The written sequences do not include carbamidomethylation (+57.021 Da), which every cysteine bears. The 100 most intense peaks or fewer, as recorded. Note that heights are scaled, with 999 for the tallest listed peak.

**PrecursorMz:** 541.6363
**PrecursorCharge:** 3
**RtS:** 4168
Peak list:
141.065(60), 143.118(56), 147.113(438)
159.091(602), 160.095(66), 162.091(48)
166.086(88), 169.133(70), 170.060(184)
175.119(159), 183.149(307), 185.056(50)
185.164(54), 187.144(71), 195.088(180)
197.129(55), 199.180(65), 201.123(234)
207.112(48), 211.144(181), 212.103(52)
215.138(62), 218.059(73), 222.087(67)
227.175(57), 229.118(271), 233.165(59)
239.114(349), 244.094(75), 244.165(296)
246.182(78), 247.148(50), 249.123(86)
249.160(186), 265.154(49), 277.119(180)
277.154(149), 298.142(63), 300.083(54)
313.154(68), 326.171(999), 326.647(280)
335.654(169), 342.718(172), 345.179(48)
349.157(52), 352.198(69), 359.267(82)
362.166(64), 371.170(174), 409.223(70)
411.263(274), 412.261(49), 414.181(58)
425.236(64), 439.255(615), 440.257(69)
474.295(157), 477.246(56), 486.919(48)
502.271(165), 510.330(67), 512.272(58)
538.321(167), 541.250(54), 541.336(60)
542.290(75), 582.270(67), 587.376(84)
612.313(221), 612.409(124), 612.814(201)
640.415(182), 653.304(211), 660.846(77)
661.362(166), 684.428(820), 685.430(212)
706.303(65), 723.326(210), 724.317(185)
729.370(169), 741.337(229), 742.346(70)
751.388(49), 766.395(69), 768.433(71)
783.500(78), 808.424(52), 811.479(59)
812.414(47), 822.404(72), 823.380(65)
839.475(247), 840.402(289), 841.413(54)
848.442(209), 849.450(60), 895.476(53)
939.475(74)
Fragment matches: 147.113 = y1, 246.182 = y2, 359.267 = y3, 474.295 = y4, 587.376 = y5, 684.428 = y6, 342.718 = y6++, 783.500 = y7, 218.059 = b2, 335.654 = b6++, 741.337 = b7, 371.170 = b7++, 840.402 = b8, 939.475 = b9, 414.181 = b4-H2O, 326.647 = b6-H2O++, 723.326 = b7-H2O, 362.166 = b7-H2O++, 822.404 = b8-H2O, 812.414 = a8, 326.171 = internal PLD, 352.198 = internal LTH, 409.223 = internal GLTH, 439.255 = internal PLDL, 538.321 = internal PLDLV, 440.257 = internal PLDL iso1, 685.430 = y6 iso1, 742.346 = b7 iso1, 841.413 = b8 iso1
Best candidate: CGLTHTAVVPLDLVK, probability 0.99
PTMs: only the fixed ones
Formula: C72H123N19O21S
Monoisotopic mass: 1621.8862 Da
Precursor mass error: +0.6 ppm
Intensity explained: 41%
Cleavages seen: 10 of 14
Neutral mass: 1621.887 Da
Peptide ends: one end was not made by the enzyme
Order not fixed by the main ion series: C1-G2, L3-T6

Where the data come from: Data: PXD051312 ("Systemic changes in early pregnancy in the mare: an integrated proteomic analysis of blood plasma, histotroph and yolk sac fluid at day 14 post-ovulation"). Material from Equus caballus was analysed. Digested with trypsin. MS2 fragmentation method: HCD.